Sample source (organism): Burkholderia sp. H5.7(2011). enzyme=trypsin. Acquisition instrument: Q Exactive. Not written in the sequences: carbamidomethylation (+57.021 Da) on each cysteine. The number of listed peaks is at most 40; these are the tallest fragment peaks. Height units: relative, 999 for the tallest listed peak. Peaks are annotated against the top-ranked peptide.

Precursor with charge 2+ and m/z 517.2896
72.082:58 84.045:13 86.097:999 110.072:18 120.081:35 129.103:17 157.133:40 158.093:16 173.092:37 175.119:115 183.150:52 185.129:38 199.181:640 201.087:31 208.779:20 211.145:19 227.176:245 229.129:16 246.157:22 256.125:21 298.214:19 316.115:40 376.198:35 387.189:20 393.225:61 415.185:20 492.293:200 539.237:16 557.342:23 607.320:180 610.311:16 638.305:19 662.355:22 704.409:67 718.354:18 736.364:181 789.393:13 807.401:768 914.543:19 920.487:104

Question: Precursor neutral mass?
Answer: With 1.00728 as the proton mass, (m/z − 1.00728) × 2 = 1032.565 Da.

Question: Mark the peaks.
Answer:
175.119: y1
246.157: y2
393.225: y3
492.293: y4
607.320: y5
736.364: y6
807.401: y7
920.487: y8
227.176: b2
298.214: b3
158.093: y1-NH3
229.129: y2-NH3
376.198: y3-NH3
718.354: y6-H2O
789.393: y7-H2O
199.181: a2
157.133: int LA-CO
173.092: int AE-CO
185.129: int LA
201.087: int AE
316.115: int AED
415.185: int AEDV
72.082: imm(V)
84.045: imm(E-H2O)
86.097: imm(L/I)
120.081: imm(F)

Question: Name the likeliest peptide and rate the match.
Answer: LLAEDVFAR
Posterior probability: 0.99